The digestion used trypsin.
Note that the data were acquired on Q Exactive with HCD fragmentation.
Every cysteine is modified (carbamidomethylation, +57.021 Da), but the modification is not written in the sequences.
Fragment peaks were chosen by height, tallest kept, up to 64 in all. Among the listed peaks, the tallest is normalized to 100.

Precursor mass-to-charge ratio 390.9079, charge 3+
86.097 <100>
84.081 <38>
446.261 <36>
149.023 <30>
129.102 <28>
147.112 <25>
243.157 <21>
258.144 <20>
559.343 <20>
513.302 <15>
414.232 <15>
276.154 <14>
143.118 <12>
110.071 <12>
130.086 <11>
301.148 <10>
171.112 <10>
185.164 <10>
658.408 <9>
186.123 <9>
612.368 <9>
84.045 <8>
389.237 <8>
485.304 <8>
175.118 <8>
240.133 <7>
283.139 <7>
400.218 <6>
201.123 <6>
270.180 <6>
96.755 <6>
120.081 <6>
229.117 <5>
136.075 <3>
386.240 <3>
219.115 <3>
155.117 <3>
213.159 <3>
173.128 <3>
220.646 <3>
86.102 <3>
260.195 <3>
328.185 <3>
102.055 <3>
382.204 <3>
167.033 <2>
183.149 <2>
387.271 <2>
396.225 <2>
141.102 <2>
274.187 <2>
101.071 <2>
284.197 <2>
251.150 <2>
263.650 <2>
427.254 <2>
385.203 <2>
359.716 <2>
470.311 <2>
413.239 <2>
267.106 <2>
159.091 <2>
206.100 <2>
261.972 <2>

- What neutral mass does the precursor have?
  M = (m/z − 1.00728) × 3 = 1169.702 Da.

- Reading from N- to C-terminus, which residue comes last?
  K, that is, lysine.

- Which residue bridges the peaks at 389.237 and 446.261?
  A gap of 57.024 fits glycine (G), residue mass 57.021.

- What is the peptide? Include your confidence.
  GKDIVVLGIEK
Conf.: 99%

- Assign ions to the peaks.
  {"immonium E-H2O": 84.045, "immonium K-NH3": 84.081, "immonium L/I": 86.097, "immonium E": 102.055, "y1-H2O+": 129.102, "y1-NH3+": 130.086, "int. LG-CO": 143.118, "y1+": 147.112, "int. LG": 171.112, "int. IV-CO": 185.164, "b2+": 186.123, "int. DI-CO": 201.123, "int. IV": 213.159, "int. DI": 229.117, "y2-H2O+": 258.144, "int. VLG": 270.180, "y2+": 276.154, "b3-H2O+": 283.139, "int. LGI": 284.197, "b3+": 301.148, "int. DIV": 328.185, "a4+": 386.240, "y3+": 389.237, "b4-H2O+": 396.225, "int. LGIE": 413.239, "b4+": 414.232, "int. DIVV": 427.254, "y4+": 446.261, "a5+": 485.304, "b5+": 513.302, "y5+": 559.343, "b6+": 612.368, "y6+": 658.408}